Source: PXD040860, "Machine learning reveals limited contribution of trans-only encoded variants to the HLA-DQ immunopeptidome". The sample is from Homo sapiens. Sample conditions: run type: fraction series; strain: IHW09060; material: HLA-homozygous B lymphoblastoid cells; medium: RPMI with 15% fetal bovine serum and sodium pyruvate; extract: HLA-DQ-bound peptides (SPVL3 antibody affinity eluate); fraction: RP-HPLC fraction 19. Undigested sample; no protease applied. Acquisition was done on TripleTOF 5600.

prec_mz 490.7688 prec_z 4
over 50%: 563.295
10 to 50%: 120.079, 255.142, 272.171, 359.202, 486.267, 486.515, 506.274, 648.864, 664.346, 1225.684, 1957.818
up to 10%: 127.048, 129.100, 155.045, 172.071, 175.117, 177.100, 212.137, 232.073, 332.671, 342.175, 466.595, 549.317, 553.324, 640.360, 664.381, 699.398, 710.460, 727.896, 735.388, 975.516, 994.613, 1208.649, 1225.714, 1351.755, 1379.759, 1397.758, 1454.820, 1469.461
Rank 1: GNPRKSKLICQATGFSPR, secure
Modifications: none; Molecular formula: C84H142N28O24S; Calculated monoisotopic mass: 1959.0472 Da; Precursor mass error: -0.6 ppm; Bonds covered: 12 of 17; Observed mass: 1959.046 Da; Residues whose order the peaks leave open: G1-N2, P3-K5, K7-I9
Annotated peaks: 175.117 y1, 272.171 y2, 359.202 y3, 506.274 y4, 563.295 y5, 664.346 y6, 332.671 y6^2+, 735.388 y7, 172.071 b2, 553.324 b5, 640.360 b6, 994.613 b9, 549.317 b10^2+, 1225.684 b11, 648.864 b12^2+, 1397.758 b13, 699.398 b13^2+, 466.595 b13^3+, 1454.820 b14, 727.896 b14^2+, 255.142 y2-NH3, 342.175 y3-NH3, 155.045 b2-NH3, 1208.649 b11-NH3, 1379.759 b13-H2O, 486.267 precursor-H2O^4+, 486.515 precursor-NH3^4+, 232.073 int. CQ, 710.460 int. PRKSKL, 120.079 imm F